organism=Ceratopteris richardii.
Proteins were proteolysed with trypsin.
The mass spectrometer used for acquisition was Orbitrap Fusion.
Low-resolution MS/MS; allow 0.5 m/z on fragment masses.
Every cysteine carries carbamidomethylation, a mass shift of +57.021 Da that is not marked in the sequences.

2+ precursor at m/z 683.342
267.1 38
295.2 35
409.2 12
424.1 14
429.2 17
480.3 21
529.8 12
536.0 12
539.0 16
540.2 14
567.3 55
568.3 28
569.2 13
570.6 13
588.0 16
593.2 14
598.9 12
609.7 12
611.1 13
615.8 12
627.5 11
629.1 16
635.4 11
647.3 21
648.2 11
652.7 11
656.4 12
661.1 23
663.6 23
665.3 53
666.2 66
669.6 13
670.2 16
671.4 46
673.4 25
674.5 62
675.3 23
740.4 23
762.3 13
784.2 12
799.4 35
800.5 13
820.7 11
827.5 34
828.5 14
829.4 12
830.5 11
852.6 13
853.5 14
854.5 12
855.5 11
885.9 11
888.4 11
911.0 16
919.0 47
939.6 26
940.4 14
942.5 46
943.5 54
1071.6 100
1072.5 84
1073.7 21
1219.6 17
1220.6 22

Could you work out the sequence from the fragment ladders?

The precursor sits at m/z 683.342 with charge 2+, so the neutral mass is 1364.669 Da.

y series, C-terminal end first, starting from the mass of water plus a proton (19.018):
y 409.2: +390.2 = a gap of unknown composition
y 480.3: +71.1 = A
y 567.3: +87.0 = S
y 827.5: +260.2 = possibly E + M, or F + L/I, or L/I + M(+15.99), or P + Y (order not shown)
y 942.5: +115.0 = D
y 1071.6: +129.1 = E
From the final y ion to the full peptide (MH+): 294.1 = possibly F + F, or F + M(+15.99), or M + Y, or M(+15.99) + M(+15.99) (order not shown)

b fragments, read from the N-terminus, starting with one proton (1.007):
b2 295.2: +294.2 = possibly F + F, or F + M(+15.99), or M + Y, or M(+15.99) + M(+15.99) (order not shown)
b3 424.1: +128.9 = E
b 799.4: +375.3 = a gap of unknown composition
b 1219.6: +420.2 = a gap of unknown composition
End of the b ladder to MH+ - H2O: 128.1 = K/Q

Between the cleavages of b 1219.6 and y 409.2, by the precursor mass: 262.1 = possibly D + F, or D + M(+15.99), or M + M, or V + Y (order not shown)

That gives <gap 294.2>ED<gap 260.2>SA<gap 262.1>(K/Q); these steps do not settle the rest.

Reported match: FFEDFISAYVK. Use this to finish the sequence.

FF accounts for the 294.2 gap (calc. 294.137).
FI accounts for the 260.2 gap (calc. 260.152).
YV accounts for the 262.1 gap (calc. 262.132).
Peptide mass: 1364.665 Da (calculated).

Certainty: 0.99
Peak labels: 409.2 is y3, 480.3 is y4, 567.3 is y5, 827.5 is y7, 942.5 is y8, 1071.6 is y9, 295.2 is b2, 424.1 is b3, 799.4 is b6, 1219.6 is b10, 267.1 is a2, 674.5 is precursor-H2O^2, 568.3 is y5 13C, 800.5 is b6 13C, 828.5 is y7 13C, 1072.5 is y9 13C